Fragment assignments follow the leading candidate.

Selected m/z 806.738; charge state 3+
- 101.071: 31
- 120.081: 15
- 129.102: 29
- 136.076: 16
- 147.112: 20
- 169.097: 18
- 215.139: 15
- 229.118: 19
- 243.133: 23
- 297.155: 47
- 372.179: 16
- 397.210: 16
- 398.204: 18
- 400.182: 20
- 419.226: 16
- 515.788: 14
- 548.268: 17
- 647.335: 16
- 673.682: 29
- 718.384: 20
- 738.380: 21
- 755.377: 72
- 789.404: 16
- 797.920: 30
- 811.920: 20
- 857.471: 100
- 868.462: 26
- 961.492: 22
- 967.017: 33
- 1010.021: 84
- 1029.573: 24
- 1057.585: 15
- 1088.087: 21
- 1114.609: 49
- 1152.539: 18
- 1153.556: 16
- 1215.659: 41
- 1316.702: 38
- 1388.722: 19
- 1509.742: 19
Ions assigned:
147.112 → y1 +K
1509.742 → y14
755.377 → y14^2+
811.920 → y15^2+ +I
868.462 → y16^2+ +L
961.492 → y18^2+ +GE
1010.021 → y19^2+ +P
229.118 → b2 +LD
400.182 → b4 +GN
129.102 → y1-18
397.210 → int(PGEL)
Plausible peptides: {"LDGNPGELIPEEMRHAGEGAVVK": "90%"}
Mods: none
Explained intensity: 32%
Bond coverage: 7 of 22
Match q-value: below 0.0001
Source protein: Fumarate hydratase class I (DWX27_11400, A0AAQ0LSI1)
Taxon: Bacteroides intestinalis
Precursor neutral mass: 2417.192 Da

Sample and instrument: Proteolysis: trypsin. Fragmentation was carried out by HCD, with Orbitrap Exploris 480 as the instrument.